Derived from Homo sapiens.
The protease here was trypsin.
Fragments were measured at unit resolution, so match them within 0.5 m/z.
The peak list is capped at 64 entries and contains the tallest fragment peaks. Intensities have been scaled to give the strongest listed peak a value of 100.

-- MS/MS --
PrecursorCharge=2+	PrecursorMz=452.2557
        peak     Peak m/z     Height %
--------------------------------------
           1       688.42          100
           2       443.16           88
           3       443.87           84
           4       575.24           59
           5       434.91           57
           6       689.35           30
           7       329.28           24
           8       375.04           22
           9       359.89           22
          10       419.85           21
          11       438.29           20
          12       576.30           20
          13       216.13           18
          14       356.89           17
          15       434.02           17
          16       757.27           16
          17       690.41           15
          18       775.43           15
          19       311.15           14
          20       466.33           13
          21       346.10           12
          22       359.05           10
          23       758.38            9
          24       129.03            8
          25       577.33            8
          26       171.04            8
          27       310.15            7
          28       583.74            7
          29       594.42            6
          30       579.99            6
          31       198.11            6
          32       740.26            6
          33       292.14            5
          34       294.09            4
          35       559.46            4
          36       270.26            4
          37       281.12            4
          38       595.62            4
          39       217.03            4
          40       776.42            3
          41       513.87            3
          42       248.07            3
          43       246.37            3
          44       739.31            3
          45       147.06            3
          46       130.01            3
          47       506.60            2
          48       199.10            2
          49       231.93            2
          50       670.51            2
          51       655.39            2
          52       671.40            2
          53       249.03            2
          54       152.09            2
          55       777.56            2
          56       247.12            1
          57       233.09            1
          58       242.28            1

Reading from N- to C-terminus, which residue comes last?
K, lysine.

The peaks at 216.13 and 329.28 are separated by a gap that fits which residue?
The gap is 113.15, which matches leucine or isoleucine (L/I), residue mass 113.08.

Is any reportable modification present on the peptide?
No, there is none to report.

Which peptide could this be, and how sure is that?
1. SKIHQYK (near certain)

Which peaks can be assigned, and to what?
147.06 -> y1, 198.11 -> b2-H2O, 216.13 -> b2, 292.14 -> y2-H2O, 310.15 -> y2, 311.15 -> b3-H2O, 329.28 -> b3, 438.29 -> y3, 443.16 -> p-H2O++, 466.33 -> b4, 575.24 -> y4, 576.30 -> y4 isotope, 594.42 -> b5, 688.42 -> y5, 689.35 -> y5 isotope

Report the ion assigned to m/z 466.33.
The peak at m/z 466.33 belongs to b4, i.e. the first 4 residues (SKIH), charge 1+.

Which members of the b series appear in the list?
b2, b3, b4 and b5.

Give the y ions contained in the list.
y1, y2, y3, y4 and y5.